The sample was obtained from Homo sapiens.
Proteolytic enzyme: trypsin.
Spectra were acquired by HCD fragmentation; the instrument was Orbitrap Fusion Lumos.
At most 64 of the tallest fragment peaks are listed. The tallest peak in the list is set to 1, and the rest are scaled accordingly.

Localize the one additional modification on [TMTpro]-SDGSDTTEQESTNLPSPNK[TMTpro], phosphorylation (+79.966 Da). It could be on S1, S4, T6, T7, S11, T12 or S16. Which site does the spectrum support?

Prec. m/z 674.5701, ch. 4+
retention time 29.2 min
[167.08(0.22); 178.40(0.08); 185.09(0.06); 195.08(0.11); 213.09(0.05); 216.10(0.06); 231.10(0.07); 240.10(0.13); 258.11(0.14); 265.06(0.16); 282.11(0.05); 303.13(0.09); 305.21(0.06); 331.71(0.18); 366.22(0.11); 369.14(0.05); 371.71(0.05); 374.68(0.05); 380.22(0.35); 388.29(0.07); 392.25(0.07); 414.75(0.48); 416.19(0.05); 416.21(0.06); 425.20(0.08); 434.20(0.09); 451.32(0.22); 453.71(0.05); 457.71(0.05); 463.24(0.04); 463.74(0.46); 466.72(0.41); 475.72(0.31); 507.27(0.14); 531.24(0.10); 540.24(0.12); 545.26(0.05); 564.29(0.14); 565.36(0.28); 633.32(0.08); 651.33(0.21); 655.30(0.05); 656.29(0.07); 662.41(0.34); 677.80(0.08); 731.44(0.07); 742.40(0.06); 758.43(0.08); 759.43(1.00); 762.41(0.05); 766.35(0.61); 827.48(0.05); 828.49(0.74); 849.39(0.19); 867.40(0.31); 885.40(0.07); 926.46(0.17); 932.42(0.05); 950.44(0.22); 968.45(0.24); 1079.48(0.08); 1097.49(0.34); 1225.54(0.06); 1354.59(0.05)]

It is on S16, making the peptide [TMTpro]-SDGSDTTEQESTNLPS[Phospho]PNK[TMTpro]. S16 accounts for y5++ at 463.74 and y5 at 926.46, which T12 cannot do. There is a fit between y5++ at 463.74 and y5 at 926.46 and S16, and none between y5++ at 463.74 and y5 at 926.46 and S11. Localization to S16 is in line with y5++ at 463.74, b7 at 968.45 and b8 at 1097.49; localization to T7 is not.

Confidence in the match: 0.99
Peak labels: 213.09 [int(TE-H2O)]; 216.10 [int(TN)]; 231.10 [int(TE)]; 240.10 [int(EQ-H2O)]; 258.11 [int(EQ)]; 265.06 [int(PS[Phospho])]; 303.13 [int(STN)]; 305.21 [intact tag]; 331.71 [y3++]; 366.22 [y4-H3PO4++]; 392.25 [b1]; 414.75 [y5-H3PO4++]; 416.21 [int(STNL)]; 451.32 [y1]; 463.74 [y5++]; 507.27 [b2]; 564.29 [b3]; 565.36 [y2]; 633.32 [b4-H2O]; 651.33 [b4]; 662.41 [y3]; 731.44 [y4-H3PO4]; 766.35 [b5]; 828.49 [y5-H3PO4]; 849.39 [b6-H2O]; 867.40 [b6]; 926.46 [y5]; 950.44 [b7-H2O]; 968.45 [b7]; 1079.48 [b8-H2O]; 1097.49 [b8]; 1225.54 [b9]; 1354.59 [b10]